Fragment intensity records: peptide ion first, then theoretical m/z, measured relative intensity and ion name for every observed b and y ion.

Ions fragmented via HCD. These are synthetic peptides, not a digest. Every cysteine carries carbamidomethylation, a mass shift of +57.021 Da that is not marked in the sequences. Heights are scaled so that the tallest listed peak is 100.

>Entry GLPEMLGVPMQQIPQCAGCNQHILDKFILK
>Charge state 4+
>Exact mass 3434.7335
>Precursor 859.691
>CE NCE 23
m/z | height [%] | label
:--- | :--- | :---
147.113 | 1 | y1
171.113 | 2 | b2
260.197 | 1 | y2
268.166 | 1 | b3
373.281 | 1 | y3
397.208 | 3 | b4
528.249 | 9 | b5
606.311 | 1 | y15^3
641.333 | 22 | b6
648.444 | 2 | y5
681.349 | 51 | y17^3
698.354 | 6 | b7
719.043 | 4 | y18^3
761.729 | 1 | y19^3
793.430 | 2 | y13^2
797.423 | 32 | b8
804.416 | 2 | y20^3
828.948 | 2 | y14^2
848.096 | 1 | y21^3
880.447 | 65 | y22^3
908.964 | 3 | y15^2
913.469 | 4 | y23^3
932.477 | 6 | y24^3
970.171 | 4 | y25^3
972.993 | 2 | y16^2
1021.519 | 100 | y17^2
1078.061 | 5 | y18^2
1089.217 | 2 | y28^3
1142.090 | 3 | y19^2
1153.574 | 1 | b11
1206.120 | 1 | y20^2
1281.633 | 6 | b12
1320.166 | 1 | y22^2
1394.717 | 5 | b13

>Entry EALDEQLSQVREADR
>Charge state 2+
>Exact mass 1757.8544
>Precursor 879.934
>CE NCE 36
m/z | height [%] | label
:--- | :--- | :---
175.119 | 100 | y1
201.087 | 22 | b2
290.146 | 3 | y2
361.183 | 16 | y3
429.198 | 8 | b4
480.746 | 3 | y8^2
490.226 | 17 | y4
537.289 | 2 | y9^2
558.241 | 3 | b5
601.318 | 25 | y10^2
665.839 | 81 | y11^2
723.353 | 8 | y12^2
815.413 | 14 | y14^2
1584.750 | 14 | b14

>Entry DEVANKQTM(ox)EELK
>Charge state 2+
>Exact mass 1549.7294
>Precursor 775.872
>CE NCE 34
m/z | height [%] | label
:--- | :--- | :---
147.113 | 55 | y1
245.077 | 100 | b2
260.197 | 26 | y2
344.145 | 21 | b3
389.239 | 6 | y3
415.182 | 8 | b4
785.379 | 5 | b7

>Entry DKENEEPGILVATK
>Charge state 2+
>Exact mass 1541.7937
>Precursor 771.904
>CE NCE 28
m/z | height [%] | label
:--- | :--- | :---
147.113 | 32 | y1
244.129 | 22 | b2
248.160 | 17 | y2
319.198 | 41 | y3
373.172 | 23 | b3
531.350 | 27 | y5
714.391 | 36 | y13^2
745.300 | 21 | b6
798.508 | 100 | y8
927.551 | 23 | y9
1012.458 | 17 | b9
1125.542 | 33 | b10
1170.636 | 31 | y11
1299.679 | 34 | y12

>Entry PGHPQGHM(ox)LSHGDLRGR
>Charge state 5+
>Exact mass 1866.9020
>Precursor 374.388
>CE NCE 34
m/z | height [%] | label
:--- | :--- | :---
146.574 | 2 | b3^2
155.081 | 6 | b2
175.119 | 17 | y1
232.140 | 6 | y2
251.166 | 100 | y4^2
292.140 | 13 | b3
299.827 | 2 | y8^3
337.191 | 5 | y6^2
356.170 | 8 | b7^2
405.720 | 13 | y7^2
432.219 | 3 | y11^3
449.236 | 17 | y8^2
501.326 | 6 | y4
505.778 | 13 | y9^2
579.296 | 3 | y10^2